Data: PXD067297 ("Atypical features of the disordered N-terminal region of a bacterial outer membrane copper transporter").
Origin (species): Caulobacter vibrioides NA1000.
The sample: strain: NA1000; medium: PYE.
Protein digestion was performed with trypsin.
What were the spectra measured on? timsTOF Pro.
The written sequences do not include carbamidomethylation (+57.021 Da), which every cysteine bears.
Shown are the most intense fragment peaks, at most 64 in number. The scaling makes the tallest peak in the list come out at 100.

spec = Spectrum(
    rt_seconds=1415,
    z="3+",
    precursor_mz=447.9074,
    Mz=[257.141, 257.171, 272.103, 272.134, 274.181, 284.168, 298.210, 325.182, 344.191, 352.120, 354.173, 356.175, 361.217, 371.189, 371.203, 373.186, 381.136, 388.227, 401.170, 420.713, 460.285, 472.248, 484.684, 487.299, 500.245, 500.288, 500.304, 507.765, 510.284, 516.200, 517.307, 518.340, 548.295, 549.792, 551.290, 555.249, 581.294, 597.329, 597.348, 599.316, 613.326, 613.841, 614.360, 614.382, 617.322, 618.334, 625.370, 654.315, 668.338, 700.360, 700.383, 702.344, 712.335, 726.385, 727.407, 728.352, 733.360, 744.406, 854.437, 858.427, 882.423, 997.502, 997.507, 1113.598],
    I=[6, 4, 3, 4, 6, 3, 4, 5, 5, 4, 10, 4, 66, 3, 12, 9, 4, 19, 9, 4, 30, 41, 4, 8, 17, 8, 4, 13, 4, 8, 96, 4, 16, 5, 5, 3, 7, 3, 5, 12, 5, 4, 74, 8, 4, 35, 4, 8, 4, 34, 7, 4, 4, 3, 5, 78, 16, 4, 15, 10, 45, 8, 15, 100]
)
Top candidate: DLVRDEPGVSVR
Estimated confidence: 0.99
Not ruled out: none close
Modifications: none
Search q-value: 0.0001
Measured neutral mass: 1340.700 Da
Residues whose order the peaks leave open: V11-R12
Peak identities: {"y2": 274.18, "y3": 361.22, "y4": 460.29, "y5": 517.31, "y6": 614.36, "y8": 858.43, "y9++": 507.77, "y10": 1113.60, "y11++": 613.84, "b5": 599.32, "b6": 728.35, "b8": 882.42, "y3-NH3": 344.19, "y6-NH3": 597.33, "y8-H2O++": 420.71, "y9-NH3": 997.51, "y10-H2O++": 548.30, "b5-H2O": 581.29, "a6": 700.36, "int(RD)": 272.13, "int(VRD)": 371.20, "int(VRDE)": 500.25}